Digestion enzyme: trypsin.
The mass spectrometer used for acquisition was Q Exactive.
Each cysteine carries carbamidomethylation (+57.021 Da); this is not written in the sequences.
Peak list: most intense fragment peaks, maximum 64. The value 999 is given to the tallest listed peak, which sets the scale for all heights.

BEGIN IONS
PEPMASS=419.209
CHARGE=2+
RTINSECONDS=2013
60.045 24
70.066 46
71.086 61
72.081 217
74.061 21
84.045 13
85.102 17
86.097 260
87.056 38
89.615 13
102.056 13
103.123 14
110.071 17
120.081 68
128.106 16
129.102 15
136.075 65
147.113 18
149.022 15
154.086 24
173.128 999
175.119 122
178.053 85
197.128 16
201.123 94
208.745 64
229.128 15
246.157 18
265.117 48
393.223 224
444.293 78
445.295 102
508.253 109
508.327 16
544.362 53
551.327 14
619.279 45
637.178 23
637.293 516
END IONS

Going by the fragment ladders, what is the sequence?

Precursor m/z = 419.209, charge = 2+, neutral mass = 836.403 Da.

y ions: C-terminus first, starting mass water plus a proton (19.018):
y1 175.119: +156.101 = R
y2 246.157: +71.038 = A
y3 393.223: +147.066 = F
y4 508.253: +115.030 = D
y5 637.293: +129.040 = E
Intact peptide (MH+) less the final y ion: 200.12 = a gap that may be L/I + S, or T + V (this step gives no order)

What the steps support is {200.12}EDFAR; they leave the rest open.

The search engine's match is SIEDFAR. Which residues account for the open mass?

- SI: calculated 200.116, observed 200.12
The whole peptide comes to 836.403 Da, against 836.403 measured.

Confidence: 99%
Labelled peaks:
173.128 a2
637.293 y5
86.097 imm. L/I
393.223 y3
175.119 y1
508.253 y4
201.123 b2
120.081 imm. F
619.279 y5-H2O
60.045 a1
246.157 y2
229.128 y2-NH3
84.045 imm. E-H2O
102.056 imm. E